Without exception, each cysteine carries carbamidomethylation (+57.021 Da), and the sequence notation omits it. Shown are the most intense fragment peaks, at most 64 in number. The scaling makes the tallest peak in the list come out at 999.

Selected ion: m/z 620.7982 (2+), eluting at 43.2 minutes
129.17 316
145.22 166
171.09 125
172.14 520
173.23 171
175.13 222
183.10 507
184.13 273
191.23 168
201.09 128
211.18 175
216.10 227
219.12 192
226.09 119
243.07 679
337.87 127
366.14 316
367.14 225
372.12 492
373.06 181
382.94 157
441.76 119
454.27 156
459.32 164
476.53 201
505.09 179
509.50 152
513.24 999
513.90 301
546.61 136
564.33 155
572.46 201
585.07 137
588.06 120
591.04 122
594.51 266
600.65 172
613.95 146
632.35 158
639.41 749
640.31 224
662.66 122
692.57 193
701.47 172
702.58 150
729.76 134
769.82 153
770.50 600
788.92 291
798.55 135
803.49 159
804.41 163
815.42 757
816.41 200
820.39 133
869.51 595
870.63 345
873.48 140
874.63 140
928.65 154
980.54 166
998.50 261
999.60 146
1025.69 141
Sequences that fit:
* NGAEVMTYVEK, probability 0.99
Elemental formula: C53H85N13O19S; Calculated monoisotopic mass: 1239.5805 Da; Precursor error: +1.1 ppm; Matched intensity: 34%; Precursor neutral mass: 1239.582 Da; Residues the ladder does not order: N1-G2, T7-K11
Annotation: 639.41 (y5), 770.50 (y6), 869.51 (y7), 998.50 (y8), 172.14 (b2), 243.07 (b3), 372.12 (b4), 129.17 (y1-H2O), 980.54 (y8-H2O), 226.09 (b3-NH3), 454.27 (b5-NH3), 640.31 (y5 13C), 870.63 (y7 13C), 999.60 (y8 13C)

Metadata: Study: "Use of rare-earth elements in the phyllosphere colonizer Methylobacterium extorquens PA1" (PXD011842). The sample analysed here came from Methylorubrum extorquens PA1. Sample conditions: strain: PA1; material: bacterial cells. The digesting enzyme was trypsin. Mass spectrometer Orbitrap Fusion, fragmentation HCD. Fragment masses are of low resolution, good to about 0.5 m/z.